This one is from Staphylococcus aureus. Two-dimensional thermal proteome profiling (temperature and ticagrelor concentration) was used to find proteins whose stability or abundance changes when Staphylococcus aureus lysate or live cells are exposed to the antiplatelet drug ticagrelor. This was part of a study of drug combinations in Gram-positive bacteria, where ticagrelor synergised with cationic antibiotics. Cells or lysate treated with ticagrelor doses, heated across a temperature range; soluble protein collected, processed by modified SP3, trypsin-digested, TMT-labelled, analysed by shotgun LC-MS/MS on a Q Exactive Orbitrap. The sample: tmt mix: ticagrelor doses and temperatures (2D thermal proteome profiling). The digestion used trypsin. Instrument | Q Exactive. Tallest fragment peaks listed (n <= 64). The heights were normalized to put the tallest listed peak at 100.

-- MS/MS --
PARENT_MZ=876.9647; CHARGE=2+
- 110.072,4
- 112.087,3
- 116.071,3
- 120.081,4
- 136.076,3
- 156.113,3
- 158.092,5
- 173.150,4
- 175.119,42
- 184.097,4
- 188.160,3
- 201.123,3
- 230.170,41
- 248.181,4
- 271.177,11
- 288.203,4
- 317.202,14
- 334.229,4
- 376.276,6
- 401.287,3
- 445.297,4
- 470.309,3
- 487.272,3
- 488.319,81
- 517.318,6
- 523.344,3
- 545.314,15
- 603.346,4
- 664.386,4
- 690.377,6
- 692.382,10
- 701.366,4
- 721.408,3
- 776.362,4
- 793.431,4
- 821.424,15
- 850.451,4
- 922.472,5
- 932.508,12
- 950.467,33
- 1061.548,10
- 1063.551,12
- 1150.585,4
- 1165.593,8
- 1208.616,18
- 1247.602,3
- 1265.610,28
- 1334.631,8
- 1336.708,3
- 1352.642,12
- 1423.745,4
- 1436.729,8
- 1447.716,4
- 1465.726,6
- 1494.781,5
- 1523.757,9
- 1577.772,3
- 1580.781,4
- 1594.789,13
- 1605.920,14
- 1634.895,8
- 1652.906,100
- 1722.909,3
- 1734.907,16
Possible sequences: {"(+229.16)-SK(+100.02)FEELSDSLIR": 0.90}
PTMs: a TMT 6/10/11-plex tag on the N-terminus and succinylation on K2
Calculated mass: 1751.9144 Da
Precursor mass error: +0.2 ppm
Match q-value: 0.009
Order taken from the database: none
Fragment matches: 112.087 is imm R-NH3; 120.081 is imm F; 158.092 is y1-NH3; 175.119 is y1; 201.123 is internal LS; 230.170 is intact tag; 271.177 is y2-NH3; 288.203 is y2; 317.202 is b1; 401.287 is y3; 470.309 is y4-H2O; 488.319 is y4; 517.318 is a2; 545.314 is b2; 603.346 is y5; 664.386 is a3; 690.377 is y6; 692.382 is b3; 793.431 is a4; 821.424 is b4; 922.472 is a5; 932.508 is y8; 950.467 is b5; 1061.548 is y9; 1063.551 is b6; 1150.585 is b7; 1208.616 is y10; 1247.602 is b8-H2O; 1265.610 is b8; 1334.631 is b9-H2O; 1352.642 is b9; 1436.729 is y11; 1447.716 is b10-H2O; 1465.726 is b10